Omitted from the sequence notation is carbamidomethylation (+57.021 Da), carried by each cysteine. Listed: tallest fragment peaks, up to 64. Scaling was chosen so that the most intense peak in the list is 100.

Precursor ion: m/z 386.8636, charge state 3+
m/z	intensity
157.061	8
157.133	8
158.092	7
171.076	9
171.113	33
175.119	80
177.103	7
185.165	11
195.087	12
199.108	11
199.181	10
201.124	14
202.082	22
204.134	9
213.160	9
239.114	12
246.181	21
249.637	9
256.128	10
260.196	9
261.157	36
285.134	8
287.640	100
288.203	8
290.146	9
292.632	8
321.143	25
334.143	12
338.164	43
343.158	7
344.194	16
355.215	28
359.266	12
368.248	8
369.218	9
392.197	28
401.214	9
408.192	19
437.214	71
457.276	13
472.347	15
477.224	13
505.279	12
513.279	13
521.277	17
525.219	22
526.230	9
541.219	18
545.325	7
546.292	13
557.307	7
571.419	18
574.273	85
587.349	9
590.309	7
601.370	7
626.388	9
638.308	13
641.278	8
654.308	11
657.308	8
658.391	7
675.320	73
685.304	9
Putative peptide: MGHAGAIIM(+15.99)GGK (confidence 80%); alternatively M(+15.99)GHAGAIIMGGK (confidence 10%)
Positional isomers that this scan does not fully resolve.
Identified fragments, assuming the first: 204.134 y2 | 261.157 y3 | 344.194 y4-CH4SO | 408.192 y4 | 457.276 y5-CH4SO | 521.277 y5 | 525.219 b6 | 638.308 b7

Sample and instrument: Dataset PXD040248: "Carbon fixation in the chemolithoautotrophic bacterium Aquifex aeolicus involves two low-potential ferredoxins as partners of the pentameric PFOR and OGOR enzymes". The sample comes from Aquifex aeolicus. Sample details: strain: VF5; material: cells; medium: SME mineral medium with thiosulfate under H2/CO2; time: late exponential phase; extract: total protein extract (5% SDS), S-Trap digestion. Enzyme: trypsin. Data were collected with HCD fragmentation on Q Exactive.